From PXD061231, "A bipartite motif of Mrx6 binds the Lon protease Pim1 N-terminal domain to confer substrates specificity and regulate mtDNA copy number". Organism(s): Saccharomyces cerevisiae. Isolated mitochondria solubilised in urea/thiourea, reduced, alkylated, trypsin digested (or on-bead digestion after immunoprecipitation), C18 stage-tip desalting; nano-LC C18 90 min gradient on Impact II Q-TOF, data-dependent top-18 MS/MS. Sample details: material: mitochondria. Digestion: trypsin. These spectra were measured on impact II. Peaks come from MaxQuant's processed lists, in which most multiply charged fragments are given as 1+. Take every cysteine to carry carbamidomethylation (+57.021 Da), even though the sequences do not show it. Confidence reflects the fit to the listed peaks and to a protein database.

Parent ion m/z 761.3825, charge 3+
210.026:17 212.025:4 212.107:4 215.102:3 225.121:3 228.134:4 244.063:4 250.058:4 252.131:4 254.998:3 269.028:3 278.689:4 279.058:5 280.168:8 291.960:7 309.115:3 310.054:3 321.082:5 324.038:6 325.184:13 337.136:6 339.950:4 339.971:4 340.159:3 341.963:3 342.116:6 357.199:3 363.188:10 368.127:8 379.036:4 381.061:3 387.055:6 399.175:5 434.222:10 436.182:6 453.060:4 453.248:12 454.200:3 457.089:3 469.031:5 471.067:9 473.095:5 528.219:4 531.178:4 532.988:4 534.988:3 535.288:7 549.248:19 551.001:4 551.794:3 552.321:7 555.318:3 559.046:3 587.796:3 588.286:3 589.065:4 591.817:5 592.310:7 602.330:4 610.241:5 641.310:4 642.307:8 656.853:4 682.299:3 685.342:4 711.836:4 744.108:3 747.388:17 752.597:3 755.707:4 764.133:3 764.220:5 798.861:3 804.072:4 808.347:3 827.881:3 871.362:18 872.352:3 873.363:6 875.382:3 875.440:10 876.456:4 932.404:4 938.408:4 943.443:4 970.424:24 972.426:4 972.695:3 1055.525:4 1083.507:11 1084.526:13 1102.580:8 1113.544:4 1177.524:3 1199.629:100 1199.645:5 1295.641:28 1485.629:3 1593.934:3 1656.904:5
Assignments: 1199.63: y11, 970.42: b8, 549.25: y5, 871.36: b7, 747.39: y7, 325.18: LPN internal, 1084.53: y19 2+, 453.25: PNIQ internal, 1083.51: b9, 875.44: y8, 363.19: y3, 434.22: y4, 1102.58: y10, 436.18: b7 2+, 399.18: b3, 656.85: y12 2+, 528.22: b4, 641.31: b5, 755.71: prec-NH3 3+, 551.79: y10 2+
Putative IDs:
  NFHELDDVLPNIQVVDASEK [99%]
Modifications: none | Elemental formula: C100H156N26O35 | Mass error: +1.3 ppm | Intensity explained: 44% | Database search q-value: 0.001 | Species: Saccharomyces cerevisiae | Residues the ladder does not order: F2-H3, N11-I12, S18-K20